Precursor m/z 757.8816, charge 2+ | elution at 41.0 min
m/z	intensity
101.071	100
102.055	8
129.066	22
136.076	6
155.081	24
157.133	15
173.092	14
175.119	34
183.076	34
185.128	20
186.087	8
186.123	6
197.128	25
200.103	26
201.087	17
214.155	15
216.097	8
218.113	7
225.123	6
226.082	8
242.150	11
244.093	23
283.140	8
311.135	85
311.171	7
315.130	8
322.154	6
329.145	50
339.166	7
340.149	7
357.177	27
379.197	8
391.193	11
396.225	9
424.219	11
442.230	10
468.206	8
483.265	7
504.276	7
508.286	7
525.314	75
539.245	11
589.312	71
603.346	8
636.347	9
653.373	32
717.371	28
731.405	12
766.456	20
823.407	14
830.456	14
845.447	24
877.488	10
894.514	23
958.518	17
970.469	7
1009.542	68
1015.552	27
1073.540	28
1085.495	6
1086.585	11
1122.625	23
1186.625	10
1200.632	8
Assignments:
175.119  y1 +R
322.154  y2 +M(ox)
589.312  y5 +PGL
717.371  y6 +Q
830.456  y7 +I
958.518  y8 +Q
1073.540  y9 +D
1186.625  y10 +I
201.087  b2 +EA
329.145  b3 +Q
442.230  b4 +I
525.314  y5-CH4SO
653.373  y6-CH4SO
766.456  y7-CH4SO
894.514  y8-CH4SO
1009.542  y9-CH4SO
1122.625  y10-CH4SO
183.076  b2-H2O
311.135  b3-H2O
424.219  b4-H2O
539.245  b5-H2O
102.055  a1
173.092  a2
283.140  int. QPG
357.177  int. QID
396.225  int. IQPG
101.071  imm(Q)
Proposed peptide: EAQIDQIQPGLM(ox)R
Confidence: high
PTMs: oxidation on M12; Elemental formula: C63H107N19O22S; Theoretical neutral mass: 1513.7559 Da; Precursor error: -4.8 ppm; Protein: Protein translocase subunit SecA (secA, Q55357); Position in protein: 854-866; Order not shown by the fragments: E1-A2, P9-L11
Further peaks fit a co-eluting peptide: ITNVDFPENPRPN, charge 2, m/z 756.88; its peaks: y4 483.265, y7 823.407, y8 970.469, y9 1085.495

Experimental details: Sample origin: Synechococcus elongatus PCC 7942 = FACHB-805. The study examines how thylakoid membranes and photosynthetic complexes are formed in the cyanobacterium Synechococcus elongatus PCC 7942. Thylakoid biogenesis was modulated by light: cultures were grown 14 days under growth light or high light, then the high-light culture was moved to low light for 5 days. Thylakoid membrane proteomes were compared across these stages by label-free quantification. Experimental condition: strain: PCC 7942; material: isolated thylakoid membranes; genotype: wild type; medium: BG11; treatment: growth light (40 µmol photons m-2 s-1); time: 14 days. For digestion, trypsin was used. Instrument = Q Exactive.